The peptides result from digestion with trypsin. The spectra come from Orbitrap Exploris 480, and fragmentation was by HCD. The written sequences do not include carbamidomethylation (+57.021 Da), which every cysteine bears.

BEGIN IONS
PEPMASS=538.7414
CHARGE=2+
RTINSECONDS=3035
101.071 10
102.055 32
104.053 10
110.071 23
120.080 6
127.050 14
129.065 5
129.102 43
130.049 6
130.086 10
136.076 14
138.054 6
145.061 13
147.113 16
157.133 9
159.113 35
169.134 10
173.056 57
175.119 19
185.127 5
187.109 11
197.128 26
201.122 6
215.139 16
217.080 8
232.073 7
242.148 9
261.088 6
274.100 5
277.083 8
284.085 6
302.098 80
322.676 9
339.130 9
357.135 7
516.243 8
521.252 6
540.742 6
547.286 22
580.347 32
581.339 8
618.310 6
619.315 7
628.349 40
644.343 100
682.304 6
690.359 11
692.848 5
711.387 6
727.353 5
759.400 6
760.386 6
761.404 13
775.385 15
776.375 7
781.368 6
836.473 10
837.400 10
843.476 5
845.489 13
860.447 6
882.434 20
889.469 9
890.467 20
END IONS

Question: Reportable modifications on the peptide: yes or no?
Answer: Affirmative: oxidation on M9.

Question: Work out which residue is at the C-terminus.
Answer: K, lysine.

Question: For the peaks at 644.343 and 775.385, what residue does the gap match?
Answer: Between the peaks lies a gap of 131.042, matching methionine (M), for which the residue mass is 131.040.

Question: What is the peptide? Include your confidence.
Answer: GDEMPPGVM[Oxidation]K
Chance of being right: 0.99

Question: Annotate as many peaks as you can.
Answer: 102.055 is imm E; 104.053 is imm M; 129.102 is y1-H2O; 130.086 is y1-NH3; 145.061 is a2; 147.113 is y1; 173.056 is b2; 284.085 is b3-H2O; 302.098 is b3; 322.676 is y6++; 547.286 is y5; 580.347 is y6-CH4SO; 644.343 is y6; 711.387 is y7-CH4SO; 775.385 is y7

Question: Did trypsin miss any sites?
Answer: There are none.